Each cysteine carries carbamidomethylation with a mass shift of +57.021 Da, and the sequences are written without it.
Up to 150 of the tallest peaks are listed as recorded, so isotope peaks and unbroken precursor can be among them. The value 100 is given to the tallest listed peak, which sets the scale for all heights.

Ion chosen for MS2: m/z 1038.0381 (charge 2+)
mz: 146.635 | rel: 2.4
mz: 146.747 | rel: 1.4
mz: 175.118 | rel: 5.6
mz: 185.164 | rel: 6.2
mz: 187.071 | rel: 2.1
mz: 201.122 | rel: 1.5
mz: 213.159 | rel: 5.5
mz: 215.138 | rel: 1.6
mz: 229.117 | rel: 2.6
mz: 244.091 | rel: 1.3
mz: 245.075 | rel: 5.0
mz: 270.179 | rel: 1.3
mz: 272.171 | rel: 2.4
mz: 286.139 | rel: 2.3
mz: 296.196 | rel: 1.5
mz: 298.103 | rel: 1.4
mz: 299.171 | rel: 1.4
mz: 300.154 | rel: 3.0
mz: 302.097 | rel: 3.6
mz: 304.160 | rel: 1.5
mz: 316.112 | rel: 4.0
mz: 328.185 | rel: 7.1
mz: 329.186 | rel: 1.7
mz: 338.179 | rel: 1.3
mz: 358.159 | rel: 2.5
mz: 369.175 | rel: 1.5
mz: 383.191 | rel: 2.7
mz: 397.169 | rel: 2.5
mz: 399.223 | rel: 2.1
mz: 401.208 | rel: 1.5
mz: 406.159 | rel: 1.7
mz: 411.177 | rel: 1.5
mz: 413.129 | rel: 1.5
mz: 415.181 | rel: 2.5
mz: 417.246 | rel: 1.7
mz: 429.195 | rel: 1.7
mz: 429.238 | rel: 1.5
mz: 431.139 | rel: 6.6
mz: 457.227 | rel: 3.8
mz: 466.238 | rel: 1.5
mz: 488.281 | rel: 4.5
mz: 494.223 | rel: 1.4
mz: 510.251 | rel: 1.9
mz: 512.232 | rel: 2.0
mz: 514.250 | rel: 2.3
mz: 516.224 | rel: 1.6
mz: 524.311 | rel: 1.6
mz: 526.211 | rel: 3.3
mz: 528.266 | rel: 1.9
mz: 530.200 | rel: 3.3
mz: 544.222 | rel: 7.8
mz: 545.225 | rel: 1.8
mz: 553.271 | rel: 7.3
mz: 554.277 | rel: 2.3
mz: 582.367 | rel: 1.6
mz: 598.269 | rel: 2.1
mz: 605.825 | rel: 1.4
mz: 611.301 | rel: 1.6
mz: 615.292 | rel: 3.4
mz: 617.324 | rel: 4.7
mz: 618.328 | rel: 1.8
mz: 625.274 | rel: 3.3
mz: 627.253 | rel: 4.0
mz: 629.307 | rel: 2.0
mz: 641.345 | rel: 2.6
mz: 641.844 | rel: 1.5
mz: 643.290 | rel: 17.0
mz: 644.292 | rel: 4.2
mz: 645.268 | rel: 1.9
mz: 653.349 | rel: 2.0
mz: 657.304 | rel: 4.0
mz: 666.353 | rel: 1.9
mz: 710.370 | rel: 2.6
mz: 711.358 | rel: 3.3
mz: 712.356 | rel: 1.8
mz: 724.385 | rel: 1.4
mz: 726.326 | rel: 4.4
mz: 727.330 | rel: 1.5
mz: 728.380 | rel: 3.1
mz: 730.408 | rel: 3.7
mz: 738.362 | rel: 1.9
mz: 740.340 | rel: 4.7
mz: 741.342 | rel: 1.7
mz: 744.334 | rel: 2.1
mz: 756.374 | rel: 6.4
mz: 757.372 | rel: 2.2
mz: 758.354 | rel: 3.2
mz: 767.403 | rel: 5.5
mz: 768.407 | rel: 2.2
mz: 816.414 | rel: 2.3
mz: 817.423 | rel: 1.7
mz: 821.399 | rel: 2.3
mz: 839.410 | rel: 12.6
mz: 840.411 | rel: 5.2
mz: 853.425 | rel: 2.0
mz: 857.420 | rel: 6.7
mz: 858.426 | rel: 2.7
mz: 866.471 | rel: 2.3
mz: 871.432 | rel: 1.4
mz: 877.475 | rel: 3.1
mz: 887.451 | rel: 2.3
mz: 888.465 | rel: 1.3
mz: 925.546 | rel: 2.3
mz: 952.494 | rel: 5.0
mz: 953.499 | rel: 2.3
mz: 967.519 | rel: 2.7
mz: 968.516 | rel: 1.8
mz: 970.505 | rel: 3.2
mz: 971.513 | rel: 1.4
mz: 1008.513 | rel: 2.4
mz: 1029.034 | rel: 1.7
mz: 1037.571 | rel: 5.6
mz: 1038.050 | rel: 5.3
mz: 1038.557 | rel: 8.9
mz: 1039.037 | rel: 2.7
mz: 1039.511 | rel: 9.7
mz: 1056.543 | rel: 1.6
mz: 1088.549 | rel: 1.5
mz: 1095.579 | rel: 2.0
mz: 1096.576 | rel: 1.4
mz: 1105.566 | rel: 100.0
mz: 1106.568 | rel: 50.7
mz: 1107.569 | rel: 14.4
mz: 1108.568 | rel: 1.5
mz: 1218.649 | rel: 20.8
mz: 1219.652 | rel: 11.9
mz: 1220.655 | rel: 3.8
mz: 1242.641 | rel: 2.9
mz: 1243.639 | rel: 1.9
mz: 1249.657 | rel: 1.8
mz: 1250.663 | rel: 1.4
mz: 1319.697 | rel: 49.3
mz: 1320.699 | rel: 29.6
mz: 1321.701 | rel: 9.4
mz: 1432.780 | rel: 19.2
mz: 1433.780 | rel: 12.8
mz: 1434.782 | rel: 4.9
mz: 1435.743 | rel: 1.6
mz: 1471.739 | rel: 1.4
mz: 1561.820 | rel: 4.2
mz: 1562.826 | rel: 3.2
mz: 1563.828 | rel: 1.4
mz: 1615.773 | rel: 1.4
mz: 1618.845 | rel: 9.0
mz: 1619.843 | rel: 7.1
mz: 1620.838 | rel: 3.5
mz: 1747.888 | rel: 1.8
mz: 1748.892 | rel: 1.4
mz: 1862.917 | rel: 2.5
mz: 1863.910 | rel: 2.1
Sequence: VLDEGEITLPMFIEAIER, near certain
Calculated monoisotopic mass: 2074.0656 Da
Error: -1.9 ppm
Backbone bonds with an ion: 16 of 17
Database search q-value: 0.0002
Order not shown by the fragments: V1-L2
Fragment matches: 1105.566 is y9 | 1106.568 is y9 iso1 | 1319.697 is y11 | 1320.699 is y11 iso1 | 1218.649 is y10 | 1432.780 is y12 | 643.290 is b6 | 1107.569 is y9 iso2 | 1433.780 is y12 iso1 | 839.410 is b8-H2O | 1219.652 is y10 iso1 | 1321.701 is y11 iso2 | 1618.845 is y14 | 1619.843 is y14 iso1 | 328.185 is b3 | 857.420 is b8 | 431.139 is int. DEGE | 756.374 is b7 | 185.164 is a2 | 175.118 is y1 | 213.159 is b2 | 840.411 is b8-H2O iso1 | 245.075 is int. DE | 952.494 is b9-H2O | 1434.782 is y12 iso2 | 617.324 is y5 | 488.281 is y4 | 1561.820 is y13 | 644.292 is b6 iso1 | 316.112 is int. EGE | 457.227 is b4 | 1220.655 is y10 iso2 | 730.408 is y6 | 302.097 is int. DEG | 1620.838 is y14 iso2 | 615.292 is a6 | 625.274 is b6-H2O | 1562.826 is y13 iso1 | 970.505 is b9 | 728.380 is a7 | 877.475 is y7 | 300.154 is int. GEI | 858.426 is b8 iso1 | 229.117 is int. LD | 415.181 is int. LDEG | 358.159 is int. LDE | 1862.917 is y16 | 1008.513 is y8 | 953.499 is b9-H2O iso1 | 514.250 is b5 | 757.372 is b7 iso1 | 187.071 is int. EG | 1863.910 is y16 iso1 | 738.362 is b7-H2O | 1747.888 is y15 | 618.328 is y5 iso1 | 329.186 is b3 iso1 | 1029.034 is prec-H2O++ | 429.195 is int. EGEI | 417.246 is y3 | 215.138 is int. IT | 1088.549 is y9-NH3 | 304.160 is y2 | 1108.568 is y9 iso3 | 201.122 is int. LD-CO | 1563.828 is y13 iso2 | 298.103 is int. EGE-H2O | 1748.892 is y15 iso1 | 971.513 is b9 iso1

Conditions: Digestion enzyme: trypsin. Tandem mass spectra were obtained on Q Exactive by means of HCD fragmentation.